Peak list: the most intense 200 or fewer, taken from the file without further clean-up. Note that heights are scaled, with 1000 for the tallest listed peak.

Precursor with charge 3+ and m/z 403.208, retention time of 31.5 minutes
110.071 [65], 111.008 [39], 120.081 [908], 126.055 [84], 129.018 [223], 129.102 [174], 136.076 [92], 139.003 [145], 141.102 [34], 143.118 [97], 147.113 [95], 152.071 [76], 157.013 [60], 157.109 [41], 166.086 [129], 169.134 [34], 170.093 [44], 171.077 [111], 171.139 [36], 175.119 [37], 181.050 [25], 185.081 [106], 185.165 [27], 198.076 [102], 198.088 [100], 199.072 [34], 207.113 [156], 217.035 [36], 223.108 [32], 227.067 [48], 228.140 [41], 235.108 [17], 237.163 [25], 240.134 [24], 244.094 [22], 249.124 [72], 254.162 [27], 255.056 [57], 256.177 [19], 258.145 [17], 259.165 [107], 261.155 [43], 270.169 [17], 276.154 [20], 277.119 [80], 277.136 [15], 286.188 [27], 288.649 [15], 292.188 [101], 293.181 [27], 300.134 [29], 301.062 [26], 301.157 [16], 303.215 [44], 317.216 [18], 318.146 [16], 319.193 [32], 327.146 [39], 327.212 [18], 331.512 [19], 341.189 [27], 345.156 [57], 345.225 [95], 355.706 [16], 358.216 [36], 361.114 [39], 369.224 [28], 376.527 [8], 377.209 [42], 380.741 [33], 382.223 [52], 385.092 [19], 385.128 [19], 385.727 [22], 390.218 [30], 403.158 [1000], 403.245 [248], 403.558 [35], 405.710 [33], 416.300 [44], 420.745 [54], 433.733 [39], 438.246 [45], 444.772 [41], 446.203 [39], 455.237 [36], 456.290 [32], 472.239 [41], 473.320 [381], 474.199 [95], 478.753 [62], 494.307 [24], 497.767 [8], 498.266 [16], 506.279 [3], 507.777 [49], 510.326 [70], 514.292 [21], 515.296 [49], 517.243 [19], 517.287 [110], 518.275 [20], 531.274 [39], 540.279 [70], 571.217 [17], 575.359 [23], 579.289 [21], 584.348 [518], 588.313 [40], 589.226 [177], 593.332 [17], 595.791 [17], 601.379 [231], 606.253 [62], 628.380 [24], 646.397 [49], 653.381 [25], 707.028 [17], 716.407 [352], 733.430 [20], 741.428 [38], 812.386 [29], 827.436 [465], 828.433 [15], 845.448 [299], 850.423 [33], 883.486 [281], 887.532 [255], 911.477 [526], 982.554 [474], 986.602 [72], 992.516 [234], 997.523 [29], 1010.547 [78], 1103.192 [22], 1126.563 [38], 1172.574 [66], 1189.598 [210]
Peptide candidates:
  QSFEDQGLRK (prob. 99%)
Mods: none | Monoisotopic mass: 1206.5993 Da | Backbone bonds with an ion: 9 of 9 | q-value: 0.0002 | Protein match: NFX1-type zinc finger-containing protein 1 (ZNFX1, Q9P2E3) | Taxon: Homo sapiens | Measured neutral mass: 1206.602 Da | Residues the ladder does not order: none
Peak annotations:
m/z 120.081: Imm-F
m/z 129.102: y_1-H2O
m/z 147.113: y_1
m/z 198.088: b_2-H2O
m/z 199.072: b_2-NH3
m/z 207.113: int(SF-CO)
m/z 235.108: int(SF)
m/z 237.163: y_4(2+)
m/z 244.094: int(DQ)
m/z 249.124: int(FE-CO)
m/z 277.119: int(FE)
m/z 286.188: y_2-NH3
m/z 303.215: y_2
m/z 327.212: int(GLR)
m/z 331.512: y_8(3+)
m/z 345.156: b_3-H2O
m/z 416.300: y_3
m/z 456.290: y_4-NH3
m/z 473.320: y_4
m/z 474.199: b_4-H2O
m/z 531.274: y_9-H2O(2+)
m/z 540.279: y_9(2+)
m/z 584.348: y_5-NH3
m/z 589.226: b_5-H2O
m/z 601.379: y_5
m/z 716.407: y_6
m/z 827.436: y_7-H2O
m/z 828.433: y_7-H2O isotope
m/z 845.448: y_7
m/z 992.516: y_8

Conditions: organism=Homo sapiens. Sample conditions: material: primary tumor tissue (colon); clinical group: colorectal adenocarcinoma; extract: HLA class I peptides (W6/32 immunoprecipitation). Undigested sample; no protease applied. Acquisition was done on Orbitrap Ascend.